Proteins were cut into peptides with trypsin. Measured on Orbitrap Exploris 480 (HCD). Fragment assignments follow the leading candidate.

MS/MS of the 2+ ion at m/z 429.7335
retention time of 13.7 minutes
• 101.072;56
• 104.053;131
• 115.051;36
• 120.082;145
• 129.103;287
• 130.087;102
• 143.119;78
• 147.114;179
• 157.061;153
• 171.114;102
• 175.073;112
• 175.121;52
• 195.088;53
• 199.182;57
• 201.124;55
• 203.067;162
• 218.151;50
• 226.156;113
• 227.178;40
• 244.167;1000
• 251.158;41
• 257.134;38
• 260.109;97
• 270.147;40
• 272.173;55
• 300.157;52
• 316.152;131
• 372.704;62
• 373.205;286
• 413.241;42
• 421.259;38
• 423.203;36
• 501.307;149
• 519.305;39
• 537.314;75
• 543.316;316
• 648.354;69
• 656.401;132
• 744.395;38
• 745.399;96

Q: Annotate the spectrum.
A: 147.114 y1, 244.167 y2, 543.316 y5, 656.401 y6, 203.067 b2, 316.152 b3, 129.103 y1-H2O, 130.087 y1-NH3, 226.156 y2-H2O, 175.073 a2, 199.182 internal IL-CO, 227.178 internal IL, 300.157 internal LAD, 413.241 internal DILA

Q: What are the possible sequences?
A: {"SDILADPK": "98%"}